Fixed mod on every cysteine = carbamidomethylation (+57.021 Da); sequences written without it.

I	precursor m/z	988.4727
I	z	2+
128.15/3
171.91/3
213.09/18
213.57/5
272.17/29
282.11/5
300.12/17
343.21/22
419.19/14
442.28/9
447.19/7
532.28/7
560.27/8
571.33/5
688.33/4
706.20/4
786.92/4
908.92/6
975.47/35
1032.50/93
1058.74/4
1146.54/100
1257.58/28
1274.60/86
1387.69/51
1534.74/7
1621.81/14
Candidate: AAPDSFLQNGPCFEVAPR
Confidence: secure, 99%
Modified residues: only the fixed ones
Formula: C87H130N24O27S
Theoretical neutral mass: 1974.9258 Da
Error: +2.6 ppm
Matched intensity: 93%
Backbone bonds with an ion: 11 of 17
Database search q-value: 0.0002
Precursor neutral mass: 1974.931 Da
Fragment annotation: int. PD = 213.09, y2 = 272.17, int. PDS-H2O = 282.11, int. PDS = 300.12, y3 = 343.21, y4 = 442.28, int. PDSF = 447.19, int. PDSFL = 560.27, y5 = 571.33, int. PDSFLQ = 688.33, y16-NH3²⁺ = 908.92, y8 = 975.47, y9 = 1032.50, y10 = 1146.54, y11-NH3 = 1257.58, y11 = 1274.60, y12 = 1387.69, y13 = 1534.74, y14 = 1621.81

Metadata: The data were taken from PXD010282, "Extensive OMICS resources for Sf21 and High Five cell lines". Species listed for the study: Spodoptera frugiperda and Trichoplusia ni. Sample conditions: strain: High Five; material: cells; extract: tryptic peptides, high pH reversed-phase prefractionated; method: MaxQuant Andromeda peak list, HCD FTMS. The protease used was trypsin. Where isotope peaks gave a fragment's charge, it was converted to its singly charged m/z.